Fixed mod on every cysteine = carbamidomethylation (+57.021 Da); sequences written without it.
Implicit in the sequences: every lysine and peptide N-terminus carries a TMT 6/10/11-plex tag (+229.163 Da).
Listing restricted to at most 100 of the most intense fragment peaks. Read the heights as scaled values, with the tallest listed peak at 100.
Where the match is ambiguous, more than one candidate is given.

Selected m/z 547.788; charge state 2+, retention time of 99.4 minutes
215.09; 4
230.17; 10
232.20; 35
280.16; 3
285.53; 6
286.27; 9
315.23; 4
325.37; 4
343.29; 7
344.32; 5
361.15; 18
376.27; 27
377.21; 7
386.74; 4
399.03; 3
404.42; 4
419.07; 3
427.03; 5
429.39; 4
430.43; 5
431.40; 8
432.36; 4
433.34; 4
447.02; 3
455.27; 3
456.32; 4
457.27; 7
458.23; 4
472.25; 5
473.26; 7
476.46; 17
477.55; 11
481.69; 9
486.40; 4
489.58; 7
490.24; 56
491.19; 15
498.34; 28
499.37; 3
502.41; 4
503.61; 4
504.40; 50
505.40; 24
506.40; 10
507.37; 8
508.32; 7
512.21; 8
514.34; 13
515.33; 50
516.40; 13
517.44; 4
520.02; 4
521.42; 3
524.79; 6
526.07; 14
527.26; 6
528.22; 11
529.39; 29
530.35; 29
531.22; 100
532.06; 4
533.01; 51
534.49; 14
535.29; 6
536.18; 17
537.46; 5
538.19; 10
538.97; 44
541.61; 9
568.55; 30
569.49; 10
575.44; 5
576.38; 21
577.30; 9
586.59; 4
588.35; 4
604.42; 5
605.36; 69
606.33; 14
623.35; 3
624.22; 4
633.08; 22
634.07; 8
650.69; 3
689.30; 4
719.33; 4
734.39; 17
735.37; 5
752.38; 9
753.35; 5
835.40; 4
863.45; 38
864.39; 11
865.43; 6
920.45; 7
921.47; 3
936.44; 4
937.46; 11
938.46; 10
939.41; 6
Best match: LFDEEGR (very strong)
Mods: only the fixed ones | Chemical formula: C45[13C]4H76N11[15N]O16 | Neutral mass: 1093.561 Da
Matched peaks: 605.36: b3 or y5 | 490.24: y4 | 538.97: precursor-H2O²⁺ | 863.45: b5 | 232.20: y2 | 361.15: y3 | 734.39: b4 | 491.19: y4 iso1 | 864.39: b5 iso1 | 752.38: y6 | 920.45: b6 | 343.29: b1 | 753.35: y6 iso1 | 315.23: a1 | 215.09: y2-NH3 | 921.47: b6 iso1

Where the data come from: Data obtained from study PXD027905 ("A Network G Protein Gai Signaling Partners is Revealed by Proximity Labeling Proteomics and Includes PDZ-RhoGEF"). Sample origin: Homo sapiens. Proteolysis: trypsin. Instrument and fragmentation method: Orbitrap Fusion, CID. Fragments were measured at unit resolution, so match them within 0.5 m/z.